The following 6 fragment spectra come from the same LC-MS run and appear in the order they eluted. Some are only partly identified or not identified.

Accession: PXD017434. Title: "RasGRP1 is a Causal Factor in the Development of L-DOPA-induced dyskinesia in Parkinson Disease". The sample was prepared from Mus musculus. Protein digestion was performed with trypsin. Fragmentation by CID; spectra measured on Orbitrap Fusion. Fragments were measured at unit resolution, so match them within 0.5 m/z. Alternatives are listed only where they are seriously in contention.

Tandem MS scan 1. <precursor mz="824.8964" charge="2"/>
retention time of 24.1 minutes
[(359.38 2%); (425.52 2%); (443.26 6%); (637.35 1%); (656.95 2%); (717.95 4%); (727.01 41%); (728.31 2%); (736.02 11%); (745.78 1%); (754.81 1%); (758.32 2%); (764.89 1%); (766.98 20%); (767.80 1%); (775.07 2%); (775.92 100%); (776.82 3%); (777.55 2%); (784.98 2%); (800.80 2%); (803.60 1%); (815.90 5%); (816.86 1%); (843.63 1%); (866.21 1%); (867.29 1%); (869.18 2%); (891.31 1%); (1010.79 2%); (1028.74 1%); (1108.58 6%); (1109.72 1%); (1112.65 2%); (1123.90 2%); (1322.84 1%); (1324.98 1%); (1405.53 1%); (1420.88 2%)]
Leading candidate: [TMT6plex]-GSS[Phospho]PK[TMT6plex]QS[Phospho]PSR (prob. 0.55); alternatively [TMT6plex]-GSS[Phospho]PK[TMT6plex]QSPS[Phospho]R (prob. 0.25); alternatively [TMT6plex]-GS[Phospho]SPK[TMT6plex]QS[Phospho]PSR (prob. 0.05)
Peak labels (first sequence): {"1108.58": "y_7", "1123.90": "b_6", "1010.79": "y_7-H3PO4", "443.26": "b_3-H3PO4", "775.92": "parent-H3PO4++", "815.90": "parent-H2O++", "1109.72": "y_7 isotope"}

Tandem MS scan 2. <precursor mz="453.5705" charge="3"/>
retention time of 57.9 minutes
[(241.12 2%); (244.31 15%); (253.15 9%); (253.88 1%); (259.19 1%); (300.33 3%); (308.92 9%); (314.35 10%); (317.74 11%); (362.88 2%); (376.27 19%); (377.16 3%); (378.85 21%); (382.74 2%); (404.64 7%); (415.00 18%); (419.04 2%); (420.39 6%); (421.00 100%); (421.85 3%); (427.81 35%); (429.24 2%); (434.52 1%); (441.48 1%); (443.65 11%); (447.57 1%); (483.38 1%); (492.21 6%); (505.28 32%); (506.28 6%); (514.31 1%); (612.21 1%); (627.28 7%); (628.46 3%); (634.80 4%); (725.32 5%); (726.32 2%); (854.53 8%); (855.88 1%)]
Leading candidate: [TMT6plex]-T[Phospho]NSLEEK[TMT6plex] (prob. 0.90); alternatively [TMT6plex]-TNS[Phospho]LEEK[TMT6plex] (prob. 0.05)
Peak labels (first sequence): {"376.27": "y_1", "505.28": "y_2", "253.15": "y_2++", "317.74": "y_3++", "725.32": "b_4", "854.53": "b_5", "427.81": "b_5++", "492.21": "b_6++", "514.31": "b_3-H3PO4", "627.28": "b_4-H3PO4", "314.35": "b_4-H3PO4++", "378.85": "b_5-H3PO4++", "443.65": "b_6-H3PO4++", "421.00": "parent-H3PO4+++", "377.16": "y_1 isotope", "506.28": "y_2 isotope", "628.46": "b_4-H3PO4 isotope", "726.32": "b_4 isotope"}

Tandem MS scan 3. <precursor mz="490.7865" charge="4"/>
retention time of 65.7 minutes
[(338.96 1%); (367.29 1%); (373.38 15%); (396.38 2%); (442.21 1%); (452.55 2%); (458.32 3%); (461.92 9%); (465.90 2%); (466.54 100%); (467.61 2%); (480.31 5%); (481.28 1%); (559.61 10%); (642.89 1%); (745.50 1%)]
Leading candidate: [TMT6plex]-HLPVS[Phospho]PGK[TMT6plex]TEK[TMT6plex] (prob. 0.98)
Peak labels: {"559.61": "y_6++", "480.31": "b_2", "745.50": "b_5-H3PO4", "373.38": "b_5-H3PO4++ or y_6+++", "466.54": "parent-H3PO4++++", "481.28": "b_2 isotope"}

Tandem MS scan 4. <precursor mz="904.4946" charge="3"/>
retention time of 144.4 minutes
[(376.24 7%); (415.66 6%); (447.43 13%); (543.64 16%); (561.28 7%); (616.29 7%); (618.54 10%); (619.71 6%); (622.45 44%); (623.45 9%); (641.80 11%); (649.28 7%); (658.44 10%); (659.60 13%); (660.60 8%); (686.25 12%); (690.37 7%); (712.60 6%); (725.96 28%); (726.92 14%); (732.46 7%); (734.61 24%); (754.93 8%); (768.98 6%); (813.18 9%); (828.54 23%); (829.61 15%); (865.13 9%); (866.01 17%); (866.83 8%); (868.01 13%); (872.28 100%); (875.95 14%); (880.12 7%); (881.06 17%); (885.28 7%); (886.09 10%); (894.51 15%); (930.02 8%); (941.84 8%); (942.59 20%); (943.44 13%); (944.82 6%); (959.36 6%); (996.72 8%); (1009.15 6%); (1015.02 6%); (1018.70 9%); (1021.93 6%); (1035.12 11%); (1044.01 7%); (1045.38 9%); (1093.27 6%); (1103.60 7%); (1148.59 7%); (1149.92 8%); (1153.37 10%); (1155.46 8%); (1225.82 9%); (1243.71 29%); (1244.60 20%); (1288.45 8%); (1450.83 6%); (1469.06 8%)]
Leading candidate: [TMT6plex]-K[TMT6plex]SQSVDIT[Phospho]APGFNPLGGAGK[TMT6plex] (prob. 0.35); alternatively [TMT6plex]-K[TMT6plex]SQS[Phospho]VDITAPGFNPLGGAGK[TMT6plex] (prob. 0.35); alternatively [TMT6plex]-K[TMT6plex]S[Phospho]QSVDITAPGFNPLGGAGK[TMT6plex] (prob. 0.20)
Peak labels (first sequence): {"376.24": "y_1", "561.28": "y_4", "618.54": "y_5", "828.54": "y_7", "1243.71": "y_11", "622.45": "y_11++", "1103.60": "b_6", "1450.83": "b_9-H2O", "686.25": "b_9-H3PO4++", "734.61": "b_10-H3PO4++", "942.59": "y_8 or b_13++", "872.28": "parent-H3PO4+++", "829.61": "y_7 isotope", "1244.60": "y_11 isotope"}

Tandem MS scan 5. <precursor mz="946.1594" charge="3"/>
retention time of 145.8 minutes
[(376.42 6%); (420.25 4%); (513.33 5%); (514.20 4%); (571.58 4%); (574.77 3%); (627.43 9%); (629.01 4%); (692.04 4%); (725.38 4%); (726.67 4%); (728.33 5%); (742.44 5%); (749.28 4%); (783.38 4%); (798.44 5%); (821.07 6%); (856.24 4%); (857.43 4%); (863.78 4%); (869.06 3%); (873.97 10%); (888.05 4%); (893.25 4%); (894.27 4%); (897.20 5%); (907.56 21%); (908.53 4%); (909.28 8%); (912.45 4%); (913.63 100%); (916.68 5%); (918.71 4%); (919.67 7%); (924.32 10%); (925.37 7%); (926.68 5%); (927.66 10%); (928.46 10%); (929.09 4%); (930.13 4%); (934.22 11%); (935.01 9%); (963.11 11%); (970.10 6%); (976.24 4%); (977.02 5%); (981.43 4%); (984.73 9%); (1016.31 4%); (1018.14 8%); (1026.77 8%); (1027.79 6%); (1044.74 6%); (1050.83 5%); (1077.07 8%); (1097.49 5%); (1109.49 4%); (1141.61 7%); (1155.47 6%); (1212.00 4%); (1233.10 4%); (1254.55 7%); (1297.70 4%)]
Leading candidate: [TMT6plex]-SLGSLSQGS[Phospho]ANATVLDVAQTGGHK[TMT6plex] (prob. 0.40); alternatively [TMT6plex]-SLGSLS[Phospho]QGSANATVLDVAQTGGHK[TMT6plex] (prob. 0.25); alternatively [TMT6plex]-SLGS[Phospho]LSQGSANATVLDVAQTGGHK[TMT6plex] (prob. 0.15); alternatively [TMT6plex]-S[Phospho]LGSLSQGSANATVLDVAQTGGHK[TMT6plex] (prob. 0.10)
Peak labels (first sequence): {"376.42": "y_1", "513.33": "y_2", "627.43": "y_4", "927.66": "y_7", "1141.61": "y_9", "856.24": "y_15++", "913.63": "parent-H3PO4+++"}

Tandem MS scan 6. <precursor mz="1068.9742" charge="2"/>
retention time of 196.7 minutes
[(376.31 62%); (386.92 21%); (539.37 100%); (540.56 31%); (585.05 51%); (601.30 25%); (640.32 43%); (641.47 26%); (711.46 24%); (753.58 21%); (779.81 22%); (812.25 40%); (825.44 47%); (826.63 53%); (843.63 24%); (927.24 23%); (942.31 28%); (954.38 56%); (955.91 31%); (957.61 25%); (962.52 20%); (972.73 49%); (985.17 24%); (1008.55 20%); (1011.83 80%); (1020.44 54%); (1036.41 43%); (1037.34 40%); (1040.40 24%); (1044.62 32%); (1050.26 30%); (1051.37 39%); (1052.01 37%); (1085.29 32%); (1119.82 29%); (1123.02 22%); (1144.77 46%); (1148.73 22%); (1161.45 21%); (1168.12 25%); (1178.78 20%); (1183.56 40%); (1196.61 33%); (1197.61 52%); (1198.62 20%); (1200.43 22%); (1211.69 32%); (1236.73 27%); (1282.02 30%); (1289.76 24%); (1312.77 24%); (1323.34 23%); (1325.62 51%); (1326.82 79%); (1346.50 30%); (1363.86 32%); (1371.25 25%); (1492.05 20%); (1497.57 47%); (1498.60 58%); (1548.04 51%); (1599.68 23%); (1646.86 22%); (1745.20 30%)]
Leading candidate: [Acetyl]-GS[Phospho]TDTDIEELENATYK[TMT6plex] (prob. 0.45); alternatively [Acetyl]-GST[Phospho]DTDIEELENATYK[TMT6plex] (prob. 0.30); alternatively [Acetyl]-GSTDT[Phospho]DIEELENATYK[TMT6plex] (prob. 0.25)
Peak labels (first sequence): {"376.31": "y_1", "539.37": "y_2", "640.32": "y_3", "711.46": "y_4", "825.44": "y_5", "954.38": "y_6", "1196.61": "y_8", "1325.62": "y_9", "812.25": "b_7", "1183.56": "b_10", "1497.57": "b_13", "601.30": "b_6-H3PO4", "1020.44": "parent-H3PO4++", "540.56": "y_2 isotope"}